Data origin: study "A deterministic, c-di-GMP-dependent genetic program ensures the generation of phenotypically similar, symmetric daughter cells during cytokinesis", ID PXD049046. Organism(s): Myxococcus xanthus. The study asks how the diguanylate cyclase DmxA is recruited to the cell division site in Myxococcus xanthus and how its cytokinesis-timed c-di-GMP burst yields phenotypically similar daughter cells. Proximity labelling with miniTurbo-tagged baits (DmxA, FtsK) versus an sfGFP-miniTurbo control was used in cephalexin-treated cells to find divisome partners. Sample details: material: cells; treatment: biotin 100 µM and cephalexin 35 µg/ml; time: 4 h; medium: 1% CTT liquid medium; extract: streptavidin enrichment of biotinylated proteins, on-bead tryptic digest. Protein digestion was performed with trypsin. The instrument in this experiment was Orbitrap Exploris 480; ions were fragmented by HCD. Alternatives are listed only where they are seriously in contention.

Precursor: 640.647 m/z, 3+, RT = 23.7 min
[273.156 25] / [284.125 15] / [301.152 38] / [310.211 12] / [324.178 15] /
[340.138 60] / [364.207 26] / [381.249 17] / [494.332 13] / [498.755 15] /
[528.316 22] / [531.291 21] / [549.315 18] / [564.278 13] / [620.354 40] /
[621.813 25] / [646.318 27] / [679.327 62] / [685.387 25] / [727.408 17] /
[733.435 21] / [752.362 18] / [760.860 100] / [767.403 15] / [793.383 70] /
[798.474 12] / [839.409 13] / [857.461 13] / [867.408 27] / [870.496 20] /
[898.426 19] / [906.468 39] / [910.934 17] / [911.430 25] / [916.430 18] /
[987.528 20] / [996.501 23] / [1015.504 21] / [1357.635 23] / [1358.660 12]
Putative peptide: VSGGVYN[+0.9840]GDAEHIAFLNR
Confidence in the match: 98%
Mods: deamidation on N7
Intensity explained: 43%
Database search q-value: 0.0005
Peak identities:
a4 273.156
b4 301.152
y4 549.315
y5 620.354
y11^2 621.813
y12^2 679.327
y6 733.435
y13^2 760.860
y16^2 867.408
y7 870.496
y17^2 910.934
y17^2 M+1 911.430
y12 1357.635